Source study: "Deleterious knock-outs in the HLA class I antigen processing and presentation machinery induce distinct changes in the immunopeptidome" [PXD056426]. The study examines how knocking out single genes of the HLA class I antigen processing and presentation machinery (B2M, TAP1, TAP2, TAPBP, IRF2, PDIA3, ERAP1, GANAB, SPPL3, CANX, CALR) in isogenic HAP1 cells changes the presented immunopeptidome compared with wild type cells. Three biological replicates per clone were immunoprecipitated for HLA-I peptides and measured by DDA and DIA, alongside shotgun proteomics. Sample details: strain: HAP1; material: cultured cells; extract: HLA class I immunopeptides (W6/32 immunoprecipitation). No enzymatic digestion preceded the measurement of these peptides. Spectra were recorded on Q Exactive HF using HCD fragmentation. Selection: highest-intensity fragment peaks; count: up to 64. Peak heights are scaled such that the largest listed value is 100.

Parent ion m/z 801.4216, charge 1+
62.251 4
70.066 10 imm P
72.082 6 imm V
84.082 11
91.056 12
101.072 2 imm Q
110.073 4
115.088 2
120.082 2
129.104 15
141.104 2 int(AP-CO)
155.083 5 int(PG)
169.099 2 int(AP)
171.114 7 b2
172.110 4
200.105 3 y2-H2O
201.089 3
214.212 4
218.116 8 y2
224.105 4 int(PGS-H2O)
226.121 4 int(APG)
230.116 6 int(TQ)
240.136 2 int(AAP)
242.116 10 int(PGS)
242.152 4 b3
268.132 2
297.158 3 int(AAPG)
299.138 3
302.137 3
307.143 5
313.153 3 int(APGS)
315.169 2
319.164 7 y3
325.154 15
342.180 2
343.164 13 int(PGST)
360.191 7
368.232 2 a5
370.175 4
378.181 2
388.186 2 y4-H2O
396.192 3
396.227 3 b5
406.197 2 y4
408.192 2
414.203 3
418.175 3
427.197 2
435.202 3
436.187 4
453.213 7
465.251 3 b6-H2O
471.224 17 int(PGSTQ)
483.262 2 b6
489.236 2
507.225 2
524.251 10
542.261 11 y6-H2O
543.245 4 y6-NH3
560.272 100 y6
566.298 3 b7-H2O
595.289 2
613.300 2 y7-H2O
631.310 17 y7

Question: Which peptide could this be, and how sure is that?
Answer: VAAPGSTQA
Match probability: 0.99

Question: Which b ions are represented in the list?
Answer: b2, b3, b5 and b6.

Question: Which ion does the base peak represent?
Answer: m/z: 560.272 | Ion: y6 | Description: the last 6 residues (PGSTQA), charge 1+

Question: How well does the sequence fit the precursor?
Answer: Calculation gives m/z 801.4101, hence an error of +14.3 ppm.

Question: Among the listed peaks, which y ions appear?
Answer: y2, y3, y4, y6 and y7.